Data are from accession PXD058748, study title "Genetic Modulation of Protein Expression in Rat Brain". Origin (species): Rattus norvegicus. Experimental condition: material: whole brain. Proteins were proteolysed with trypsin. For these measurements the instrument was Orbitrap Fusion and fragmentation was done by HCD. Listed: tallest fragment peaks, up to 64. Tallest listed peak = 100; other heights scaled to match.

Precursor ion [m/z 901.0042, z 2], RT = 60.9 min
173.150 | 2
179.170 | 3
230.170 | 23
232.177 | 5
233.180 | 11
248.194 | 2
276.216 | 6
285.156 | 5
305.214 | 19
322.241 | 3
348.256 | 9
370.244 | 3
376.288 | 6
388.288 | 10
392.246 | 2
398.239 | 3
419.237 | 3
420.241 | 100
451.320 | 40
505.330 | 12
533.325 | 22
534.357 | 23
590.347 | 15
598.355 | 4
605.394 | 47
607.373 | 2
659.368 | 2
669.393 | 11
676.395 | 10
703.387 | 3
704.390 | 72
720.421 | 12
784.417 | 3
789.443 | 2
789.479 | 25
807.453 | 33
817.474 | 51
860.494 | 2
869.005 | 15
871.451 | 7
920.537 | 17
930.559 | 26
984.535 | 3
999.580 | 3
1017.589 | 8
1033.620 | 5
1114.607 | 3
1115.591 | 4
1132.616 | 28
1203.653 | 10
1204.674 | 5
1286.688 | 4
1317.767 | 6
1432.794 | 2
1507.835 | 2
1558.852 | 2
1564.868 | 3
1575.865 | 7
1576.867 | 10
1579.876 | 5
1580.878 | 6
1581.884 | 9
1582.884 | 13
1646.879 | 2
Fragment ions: 451.320 y1, 598.355 y2, 669.393 y3, 784.417 y4, 871.451 y5, 984.535 y6, 420.241 b1, 533.325 b2, 590.347 b3, 704.390 b4, 817.474 b5, 930.559 b6, 1017.589 b7, 1132.616 b8, 1203.653 b9, 534.357 y2-CH4SO, 605.394 y3-CH4SO, 720.421 y4-CH4SO, 807.453 y5-CH4SO, 920.537 y6-CH4SO, 1033.620 y7-CH4SO, 1317.767 y10-CH4SO, 999.580 b7-H2O, 1114.607 b8-H2O, 1115.591 b8-NH3, 1286.688 b10-CH4SO, 392.246 a1, 505.330 a2, 676.395 a4, 789.479 a5, 869.005 parent-CH4SO(2+), 285.156 internal IGN, 398.239 internal IGNI, 305.214 intact tag
First choice: [TMTpro]-DIGNIISDAM[Oxidation]K[TMTpro], 0.99
Bond coverage: 10 of 10
Stretches of unproven order: none